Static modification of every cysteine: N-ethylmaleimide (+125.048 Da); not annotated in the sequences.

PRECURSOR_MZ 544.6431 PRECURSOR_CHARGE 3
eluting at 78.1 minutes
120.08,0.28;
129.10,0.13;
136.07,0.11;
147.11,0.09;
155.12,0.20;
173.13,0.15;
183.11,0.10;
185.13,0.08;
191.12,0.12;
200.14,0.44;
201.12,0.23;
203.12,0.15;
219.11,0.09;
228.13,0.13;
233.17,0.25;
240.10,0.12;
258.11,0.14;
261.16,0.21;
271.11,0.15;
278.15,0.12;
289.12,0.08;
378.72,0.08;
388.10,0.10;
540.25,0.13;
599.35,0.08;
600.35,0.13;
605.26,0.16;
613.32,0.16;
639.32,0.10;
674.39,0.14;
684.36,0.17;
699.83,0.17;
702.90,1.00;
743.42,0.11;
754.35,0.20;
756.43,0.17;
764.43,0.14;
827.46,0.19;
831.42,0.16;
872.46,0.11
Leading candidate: NLGWERPIVGVHVR, 60%; none of these, 40%
Measured neutral mass: 1630.907 Da
Annotation: y12++ 702.90; a2+ 200.14; y11++ 674.39; b2+ 228.13

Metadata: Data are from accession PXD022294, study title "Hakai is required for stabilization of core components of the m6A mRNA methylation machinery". In terms of species, the sample is from Drosophila melanogaster. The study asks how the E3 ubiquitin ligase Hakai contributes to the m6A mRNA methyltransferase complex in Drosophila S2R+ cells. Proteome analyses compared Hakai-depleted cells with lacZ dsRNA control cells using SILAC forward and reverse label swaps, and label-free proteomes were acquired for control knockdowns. Sample details: strain: S2R+; material: cells; silac mix: Hakai knockdown (heavy) vs lacZ control knockdown (light), forward. Proteins were digested with trypsin. Recorded with HCD fragmentation (instrument: Q Exactive Plus).